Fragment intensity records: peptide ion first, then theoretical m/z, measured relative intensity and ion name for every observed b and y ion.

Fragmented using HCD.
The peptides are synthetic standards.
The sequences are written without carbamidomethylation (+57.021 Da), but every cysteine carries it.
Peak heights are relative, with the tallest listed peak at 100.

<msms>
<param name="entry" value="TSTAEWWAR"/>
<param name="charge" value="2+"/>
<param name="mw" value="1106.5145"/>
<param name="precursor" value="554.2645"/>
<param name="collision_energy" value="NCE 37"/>
<x>175.119 189.087 246.156 290.135 309.661 361.172 432.235 460.225 490.214 618.315 747.357 818.394 919.442 1006.474</x>
<ab>39 24 22 2 1 2 42 1 1 100 70 70 59 13</ab>
<assignment>"y1" "b2" "y2" "b3" "y4²⁺" "b4" "y3" "y7²⁺" "b5" "y4" "y5" "y6" "y7" "y8"</assignment>
</msms>

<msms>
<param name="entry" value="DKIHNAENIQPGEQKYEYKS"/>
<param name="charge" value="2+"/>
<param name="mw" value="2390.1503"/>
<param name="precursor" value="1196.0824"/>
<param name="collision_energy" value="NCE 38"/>
<x>234.145 244.129 357.213 397.208 494.272 526.251 608.315 689.314 808.395 817.409 922.438 945.468 1035.522 1163.580 1228.584</x>
<ab>52 45 33 44 100 14 36 37 37 32 62 12 64 75 68</ab>
<assignment>"y2" "b2" "b3" "y3" "b4" "y4" "b5" "y5" "b7" "y6" "b8" "y7" "b9" "b10" "y10"</assignment>
</msms>

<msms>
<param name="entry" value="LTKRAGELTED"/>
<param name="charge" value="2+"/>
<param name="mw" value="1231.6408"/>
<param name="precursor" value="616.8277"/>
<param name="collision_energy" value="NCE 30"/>
<x>134.045 215.139 263.087 364.135 378.722 435.264 477.219 485.788 499.335 509.762 550.309 560.286 570.372 606.262 627.394 756.436 869.520 890.421 970.568 1018.516 1099.611 1119.564</x>
<ab>12 26 30 38 9 19 4 61 10 21 100 24 6 2 10 58 75 13 48 17 5 7</ab>
<assignment>"y1" "b2" "y2" "y3" "b7²⁺" "b8²⁺" "y4" "b9²⁺" "b4" "y9²⁺" "b10²⁺" "y10²⁺" "b5" "y5" "b6" "b7" "b8" "y8" "b9" "y9" "b10" "y10"</assignment>
</msms>

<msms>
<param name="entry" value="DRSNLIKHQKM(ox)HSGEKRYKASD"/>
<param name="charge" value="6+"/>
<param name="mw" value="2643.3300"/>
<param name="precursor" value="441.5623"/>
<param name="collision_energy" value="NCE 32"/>
<x>134.045 221.077 237.109 272.135 292.114 322.182 350.193 359.167 370.190 380.860 420.209 426.546 434.238 473.210 475.558 482.770 498.759 502.265 518.256 527.270 546.799 570.786 586.294 606.629 639.315 649.327 699.378 712.833 827.473 1053.532</x>
<ab>42 29 3 27 2 3 2 25 3 10 3 6 49 100 3 5 3 7 14 24 6 34 30 26 13 4 5 3 4 2</ab>
<assignment>"y1" "y2" "b4²⁺" "b2" "y3" "b8³⁺" "b6²⁺" "b3" "y6²⁺" "y10³⁺" "y4" "y11³⁺" "y7²⁺" "b4" "y12³⁺" "b8²⁺" "y8²⁺" "b12³⁺" "y13³⁺" "y9²⁺" "b9²⁺" "y10²⁺" "b5" "y15³⁺" "y11²⁺" "y16³⁺" "b6" "y12²⁺" "b7" "y9"</assignment>
</msms>

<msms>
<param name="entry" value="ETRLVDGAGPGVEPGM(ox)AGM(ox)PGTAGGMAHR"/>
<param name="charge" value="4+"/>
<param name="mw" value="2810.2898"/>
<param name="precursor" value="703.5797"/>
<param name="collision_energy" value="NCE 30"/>
<x>175.119 286.142 312.178 314.653 350.171 386.203 387.199 400.695 421.722 450.233 477.732 498.759 500.283 510.892 527.270 551.250 571.277 576.804 579.761 599.351 615.279 628.298 638.287 641.325 657.294 688.797 699.336 714.378 717.308 765.834 771.400 800.383 827.399 830.355 842.437 857.405 899.458 908.400 929.427 954.457 956.927 1053.532 1152.601 1158.514 1281.643</x>
<ab>12 2 4 3 6 2 3 2 3 4 24 5 2 23 17 2 6 7 5 7 5 30 8 6 2 3 27 20 7 100 8 8 2 9 28 5 53 5 3 37 4 22 8 2 19</ab>
<assignment>"y1" "y5²⁺" "y2" "y6²⁺" "y7²⁺" "b7²⁺" "b3" "y8²⁺" "b8²⁺" "b9²⁺" "y10²⁺" "b10²⁺" "b4" "y16³⁺" "b11²⁺" "y11²⁺" "y5" "b12²⁺" "y12²⁺" "b5" "y13²⁺" "y6" "y20³⁺" "b13²⁺" "y21³⁺" "y14²⁺" "y7" "b6" "y15²⁺" "y16²⁺" "b7" "y8" "b17²⁺" "y17²⁺" "b8" "y9" "b9" "y19²⁺" "b19²⁺" "y10" "y20²⁺" "b11" "b12" "y12" "b13"</assignment>
</msms>

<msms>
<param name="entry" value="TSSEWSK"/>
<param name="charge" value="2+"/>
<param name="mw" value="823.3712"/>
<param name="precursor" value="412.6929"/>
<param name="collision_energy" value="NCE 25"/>
<x>147.113 189.087 234.145 420.224 549.267 636.299 723.331</x>
<ab>12 31 13 16 10 100 51</ab>
<assignment>"y1" "b2" "y2" "y3" "y4" "y5" "y6"</assignment>
</msms>

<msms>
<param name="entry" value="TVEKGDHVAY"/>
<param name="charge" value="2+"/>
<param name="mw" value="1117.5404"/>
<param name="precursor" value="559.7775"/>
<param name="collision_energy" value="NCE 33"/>
<x>182.081 201.123 253.118 258.145 330.166 352.187 384.188 395.198 433.722 459.719 469.241 489.246 509.254 604.273 630.309 661.294 767.368 789.389 866.437 918.432 937.474 1017.500</x>
<ab>27 49 25 2 4 1 92 2 31 5 21 6 4 2 12 8 100 17 17 38 3 2</ab>
<assignment>"y1" "b2" "y2" "b5²⁺" "b3" "y3" "b7²⁺" "y7²⁺" "b8²⁺" "y8²⁺" "b9²⁺" "y4" "y9²⁺" "y5" "b6" "y6" "b7" "y7" "b8" "y8" "b9" "y9"</assignment>
</msms>

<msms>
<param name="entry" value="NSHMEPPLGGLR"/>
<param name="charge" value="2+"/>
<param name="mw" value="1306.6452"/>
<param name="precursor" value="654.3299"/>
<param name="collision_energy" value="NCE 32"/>
<x>175.119 202.082 288.203 339.141 345.224 355.221 402.246 470.182 515.330 553.792 597.308 599.224 612.383 696.277 709.436 838.478 906.414 963.435 969.519 1020.457 1106.578</x>
<ab>4 1 1 28 1 3 3 14 1 37 5 20 6 1 100 36 1 1 41 1 3</ab>
<assignment>"y1" "b2" "y2" "b3" "y3" "y7²⁺" "y4" "b4" "y5" "y10²⁺" "y11²⁺" "b5" "y6" "b6" "y7" "y8" "b8" "b9" "y9" "b10" "y10"</assignment>
</msms>

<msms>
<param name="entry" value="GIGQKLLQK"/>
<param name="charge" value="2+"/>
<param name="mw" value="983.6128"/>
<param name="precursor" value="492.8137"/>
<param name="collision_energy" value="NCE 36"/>
<x>147.113 171.113 228.134 275.171 315.221 356.193 379.250 388.255 407.761 464.303 501.340 597.372 629.434 710.456 757.493 814.515 838.515</x>
<ab>58 59 12 28 2 11 2 44 42 9 48 32 51 25 8 100 4</ab>
<assignment>"y1" "b2" "b3" "y2" "y5²⁺" "b4" "y6²⁺" "y3" "y7²⁺" "y8²⁺" "y4" "b6" "y5" "b7" "y6" "y7" "b8"</assignment>
</msms>

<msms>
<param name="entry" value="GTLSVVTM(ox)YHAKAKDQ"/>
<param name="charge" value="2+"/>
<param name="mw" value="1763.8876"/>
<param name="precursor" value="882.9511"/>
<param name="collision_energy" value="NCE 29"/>
<x>147.076 262.103 272.160 359.193 390.198 458.261 461.235 589.330 604.790 654.324 660.367 747.375 752.403 797.426 809.917 960.490 1107.525 1176.572 1208.573 1304.667 1307.641</x>
<ab>38 20 22 33 48 34 39 48 28 20 48 31 32 36 100 33 30 19 76 22 74</ab>
<assignment>"y1" "y2" "b3" "b4" "y3" "b5" "y4" "y5" "y10²⁺" "y11²⁺" "y6" "y13²⁺" "b14²⁺" "y7" "b15²⁺" "y8" "y9" "b11" "y10" "b12" "y11"</assignment>
</msms>

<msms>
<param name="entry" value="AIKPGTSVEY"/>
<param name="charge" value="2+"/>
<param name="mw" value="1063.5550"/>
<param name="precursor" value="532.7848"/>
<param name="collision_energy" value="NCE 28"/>
<x>182.081 185.128 311.124 313.223 328.192 377.727 410.192 410.276 440.724 467.298 497.266 568.345 655.377 752.346 754.446 880.441 883.488 993.525</x>
<ab>100 20 18 5 2 3 2 1 1 1 1 6 23 72 60 74 64 2</ab>
<assignment>"y1" "b2" "y2" "b3" "b7²⁺" "b8²⁺" "y3" "b4" "y8²⁺" "b5" "y9²⁺" "b6" "b7" "y7" "b8" "y8" "b9" "y9"</assignment>
</msms>